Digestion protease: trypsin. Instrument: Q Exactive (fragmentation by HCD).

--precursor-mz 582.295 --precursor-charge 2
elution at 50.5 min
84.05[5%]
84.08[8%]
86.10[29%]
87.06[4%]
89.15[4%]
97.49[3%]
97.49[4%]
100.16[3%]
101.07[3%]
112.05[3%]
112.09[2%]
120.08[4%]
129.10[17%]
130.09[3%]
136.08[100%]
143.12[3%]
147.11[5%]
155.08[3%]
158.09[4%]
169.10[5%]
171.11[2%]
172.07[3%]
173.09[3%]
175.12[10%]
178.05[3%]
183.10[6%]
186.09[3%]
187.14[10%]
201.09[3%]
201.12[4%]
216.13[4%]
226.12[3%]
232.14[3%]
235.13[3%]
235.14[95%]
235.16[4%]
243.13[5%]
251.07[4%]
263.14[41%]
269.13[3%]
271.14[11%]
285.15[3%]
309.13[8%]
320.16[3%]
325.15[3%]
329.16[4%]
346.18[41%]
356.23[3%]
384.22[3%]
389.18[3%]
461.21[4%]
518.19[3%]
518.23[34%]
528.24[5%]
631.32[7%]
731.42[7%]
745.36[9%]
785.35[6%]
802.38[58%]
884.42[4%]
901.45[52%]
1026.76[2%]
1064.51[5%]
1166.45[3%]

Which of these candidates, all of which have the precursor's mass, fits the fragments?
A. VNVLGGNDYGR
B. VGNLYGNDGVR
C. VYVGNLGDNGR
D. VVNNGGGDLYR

Selected: C, VYVGNLGDNGR. In terms of matched b and y ions, the counts are 3 for A, 4 for B, 11 for C and 2 for D.

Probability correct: 99%
Fragment assignments: 175.12 y(1); 232.14 y(2); 346.18 y(3); 461.21 y(4); 518.23 y(5); 631.32 y(6); 745.36 y(7); 802.38 y(8); 901.45 y(9); 1064.51 y(10); 263.14 b(2); 158.09 y(1)-NH3; 329.16 y(3)-NH3; 785.35 y(8)-NH3; 884.42 y(9)-NH3; 235.14 a(2); 143.12 int. LG-CO; 171.11 int. LG; 172.07 int. GN; 271.14 int. VGN; 285.15 int. GNL; 320.16 int. YVG; 384.22 int. VGNL; 86.10 L/I immonium; 87.06 N immonium; 112.09 R-NH3 immonium; 136.08 Y immonium